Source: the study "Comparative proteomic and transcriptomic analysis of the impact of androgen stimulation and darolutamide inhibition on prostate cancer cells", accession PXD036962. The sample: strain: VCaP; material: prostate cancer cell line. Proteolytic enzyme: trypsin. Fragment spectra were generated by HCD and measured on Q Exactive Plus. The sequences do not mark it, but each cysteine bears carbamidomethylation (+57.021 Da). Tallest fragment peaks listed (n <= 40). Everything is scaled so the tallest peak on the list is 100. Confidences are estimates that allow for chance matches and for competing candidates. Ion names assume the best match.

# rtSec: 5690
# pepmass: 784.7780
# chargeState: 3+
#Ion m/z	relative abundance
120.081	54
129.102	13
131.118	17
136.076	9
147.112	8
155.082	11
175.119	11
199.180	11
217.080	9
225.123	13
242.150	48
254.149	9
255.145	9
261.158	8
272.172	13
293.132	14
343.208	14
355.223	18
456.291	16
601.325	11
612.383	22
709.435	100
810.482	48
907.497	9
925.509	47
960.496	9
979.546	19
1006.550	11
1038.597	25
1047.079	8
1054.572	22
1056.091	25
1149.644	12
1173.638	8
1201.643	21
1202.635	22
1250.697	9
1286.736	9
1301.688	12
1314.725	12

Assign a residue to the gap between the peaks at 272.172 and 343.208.
The difference is 71.036, which corresponds to alanine (A), residue mass 71.037.

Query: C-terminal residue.
Residue: arginine (R).

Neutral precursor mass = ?
2351.312 Da; that is (m/z − 1.00728) times 3.

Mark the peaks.
- y1 +R, 175.119
- y2 +P, 272.172
- y3 +A, 343.208
- y4 +L, 456.291
- y6 +GV, 612.383
- y7 +P, 709.435
- y7++, 355.223
- y8 +T, 810.482
- y9 +D, 925.509
- y10 +L, 1038.597
- y18++, 1006.550
- y19++ +V, 1056.091
- b2 +IQ, 242.150
- b9, 1054.572
- b10 +F, 1201.643
- b10++, 601.325
- b11 +L, 1314.725
- y2-NH3, 255.145
- y9-H2O, 907.497
- y19-H2O++, 1047.079
- b2-NH3, 225.123
- a10, 1173.638
- a11, 1286.736
- int(PG), 155.082
- int(SE), 217.080
- int(PGV), 254.149
- int(FL), 261.158
- F immonium, 120.081

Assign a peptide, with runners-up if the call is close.
IQVSERPLMFLLDTPGVLAPR
Posterior probability: 99%

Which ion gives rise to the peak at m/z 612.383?
The ion y6 gives the peak at m/z 612.383; it corresponds to the last 6 residues (GVLAPR), charge 1+.

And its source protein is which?
Mitochondrial ribosome-associated GTPase 1 (MTG1, Q9BT17), residues 190 to 210.